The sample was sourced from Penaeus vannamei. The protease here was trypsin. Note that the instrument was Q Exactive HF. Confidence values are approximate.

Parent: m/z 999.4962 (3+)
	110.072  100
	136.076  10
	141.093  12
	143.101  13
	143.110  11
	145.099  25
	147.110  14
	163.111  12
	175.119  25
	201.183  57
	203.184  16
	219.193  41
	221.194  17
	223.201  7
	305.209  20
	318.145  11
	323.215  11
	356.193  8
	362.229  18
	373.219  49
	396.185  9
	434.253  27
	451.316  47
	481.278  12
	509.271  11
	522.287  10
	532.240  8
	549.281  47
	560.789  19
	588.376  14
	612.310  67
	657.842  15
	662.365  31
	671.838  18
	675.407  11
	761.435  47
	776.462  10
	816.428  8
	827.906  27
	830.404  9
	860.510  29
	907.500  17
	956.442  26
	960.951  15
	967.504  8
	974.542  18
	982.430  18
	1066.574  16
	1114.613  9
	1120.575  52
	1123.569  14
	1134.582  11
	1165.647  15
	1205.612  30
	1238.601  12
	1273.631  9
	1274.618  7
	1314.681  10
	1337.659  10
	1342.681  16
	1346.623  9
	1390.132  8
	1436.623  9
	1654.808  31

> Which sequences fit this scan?
[iTRAQ8plex]-EDLVVNC[Carbamidomethyl]AHPGYVDTDMTSHK[iTRAQ8plex] 0.99

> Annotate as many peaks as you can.
| m/z | ion |
|---|---|
| 451.316 | y1 |
| 588.376 | y2 |
| 675.407 | y3 |
| 776.462 | y4 |
| 907.500 | y5 |
| 1123.569 | y7 |
| 1238.601 | y8 |
| 1337.659 | y9 |
| 1654.808 | y12 |
| 827.906 | y12++ |
| 434.253 | b1 |
| 549.281 | b2 |
| 662.365 | b3 |
| 761.435 | b4 |
| 860.510 | b5 |
| 974.542 | b6 |
| 1134.582 | b7 |
| 1205.612 | b8 |
| 1342.681 | b9 |
| 671.838 | b9++ |
| 830.404 | b12++ |
| 1314.681 | a9 |
| 318.145 | int(PGY) |
| 532.240 | int(PGYVD) |
| 110.072 | imm(H) |
| 136.076 | imm(Y) |

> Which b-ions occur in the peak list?
b1, b2, b3, b4, b5, b6, b7, b8, b9 and b12.

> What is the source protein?
carbonyl reductase (NADPH) (C7M84_021111, A0A423SAA1), residues 257 to 277.